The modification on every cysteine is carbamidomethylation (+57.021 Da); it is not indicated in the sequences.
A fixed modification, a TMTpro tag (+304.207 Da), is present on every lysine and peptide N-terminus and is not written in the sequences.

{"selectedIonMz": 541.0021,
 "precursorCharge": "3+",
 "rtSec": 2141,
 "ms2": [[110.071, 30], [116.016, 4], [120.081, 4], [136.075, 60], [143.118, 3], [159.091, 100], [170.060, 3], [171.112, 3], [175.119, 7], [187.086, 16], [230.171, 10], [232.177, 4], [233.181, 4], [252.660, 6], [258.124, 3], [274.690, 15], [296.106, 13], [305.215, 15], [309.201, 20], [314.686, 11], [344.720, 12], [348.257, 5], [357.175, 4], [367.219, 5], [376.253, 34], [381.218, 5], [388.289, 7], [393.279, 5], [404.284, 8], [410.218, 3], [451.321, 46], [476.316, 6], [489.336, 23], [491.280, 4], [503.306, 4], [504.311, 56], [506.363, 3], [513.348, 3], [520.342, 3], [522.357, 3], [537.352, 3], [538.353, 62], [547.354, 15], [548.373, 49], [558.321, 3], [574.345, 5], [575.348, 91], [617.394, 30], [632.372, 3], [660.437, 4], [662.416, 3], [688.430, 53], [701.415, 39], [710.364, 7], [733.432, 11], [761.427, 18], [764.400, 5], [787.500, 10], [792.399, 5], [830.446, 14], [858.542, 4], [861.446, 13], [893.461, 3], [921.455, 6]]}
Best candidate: AIQAVATNPK (99%)
Modifications: only the fixed ones | Formula: C60[13C]14H127N15[15N]4O20 | Calculated monoisotopic mass: 1619.9856 Da | Precursor error: -0.7 ppm | Source protein: U3 small nucleolar RNA-associated protein 25 homolog (UTP25, Q68CQ4) | Neutral mass: 1619.984 Da | Residues whose order the peaks leave open: none
Assignments: 274.69 y2++, 305.22 tag ion, 348.26 a1, 376.25 b1, 451.32 y1, 489.34 b2, 548.37 y2, 558.32 y8-NH3++, 617.39 b3, 660.44 a4, 662.42 y3, 688.43 b4, 787.50 b5, 858.54 b6
Probably co-isolated: AQAWCYSK, 3+, precursor 541.29. Ions: 504.31 b2, 538.35 y2, 575.35 b3, 701.42 y3, 761.43 b4, 861.45 y4, 921.46 b5

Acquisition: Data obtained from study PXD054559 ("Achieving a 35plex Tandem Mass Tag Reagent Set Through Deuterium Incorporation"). The biological material was derived from Homo sapiens. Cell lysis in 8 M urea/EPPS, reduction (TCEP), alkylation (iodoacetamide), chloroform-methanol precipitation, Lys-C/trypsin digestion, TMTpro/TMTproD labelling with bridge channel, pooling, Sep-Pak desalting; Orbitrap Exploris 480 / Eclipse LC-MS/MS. Experimental condition: material: cells. The protease used was trypsin. The fragments were produced by HCD.